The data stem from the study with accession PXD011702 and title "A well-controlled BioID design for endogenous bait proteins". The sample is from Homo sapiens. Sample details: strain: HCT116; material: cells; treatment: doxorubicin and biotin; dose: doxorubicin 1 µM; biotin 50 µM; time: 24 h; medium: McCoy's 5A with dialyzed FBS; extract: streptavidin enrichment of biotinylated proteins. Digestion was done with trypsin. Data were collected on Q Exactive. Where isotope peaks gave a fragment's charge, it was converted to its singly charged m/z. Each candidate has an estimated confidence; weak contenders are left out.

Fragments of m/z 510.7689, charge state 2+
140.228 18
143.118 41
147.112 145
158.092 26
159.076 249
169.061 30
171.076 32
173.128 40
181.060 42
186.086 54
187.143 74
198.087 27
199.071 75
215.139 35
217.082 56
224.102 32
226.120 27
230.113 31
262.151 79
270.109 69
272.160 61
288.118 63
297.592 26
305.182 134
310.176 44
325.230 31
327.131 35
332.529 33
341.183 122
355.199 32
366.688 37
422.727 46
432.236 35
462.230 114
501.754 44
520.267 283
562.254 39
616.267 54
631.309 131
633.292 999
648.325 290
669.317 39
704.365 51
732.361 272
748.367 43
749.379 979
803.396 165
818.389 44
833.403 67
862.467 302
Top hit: SALTQSQSAK
Reliability: 99%
Next best: none found
Mods: none; Elemental formula: C41H73N13O17; Error: -1.5 ppm; Backbone bonds with an ion: 7 of 9; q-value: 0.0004; Protein: BRCA2-interacting transcriptional repressor EMSY (EMSY, Q7Z589); Residues the ladder does not order: S1-A2, S6-Q7
Peak identities:
140.228 18 n/a
143.118 41 n/a
147.112 145 y1
158.092 26 n/a
159.076 249 b2
169.061 30 n/a
171.076 32 n/a
173.128 40 n/a
181.060 42 n/a
186.086 54 n/a
187.143 74 internal LT-CO
198.087 27 n/a
199.071 75 n/a
215.139 35 internal LT
217.082 56 n/a
224.102 32 n/a
226.120 27 n/a
230.113 31 internal TQ
262.151 79 n/a
270.109 69 n/a
272.160 61 b3
288.118 63 n/a
297.592 26 n/a
305.182 134 y3
310.176 44 n/a
325.230 31 n/a
327.131 35 n/a
332.529 33 n/a
341.183 122 n/a
355.199 32 b4-H2O
366.688 37 n/a
422.727 46 y8-H2O++
432.236 35 n/a
462.230 114 n/a
501.754 44 n/a
520.267 283 y5
562.254 39 n/a
616.267 54 n/a
631.309 131 y6-NH3
633.292 999 n/a
648.325 290 y6
669.317 39 n/a
704.365 51 n/a
732.361 272 y7-NH3
748.367 43 n/a
749.379 979 y7
803.396 165 b8
818.389 44 n/a
833.403 67 n/a
862.467 302 y8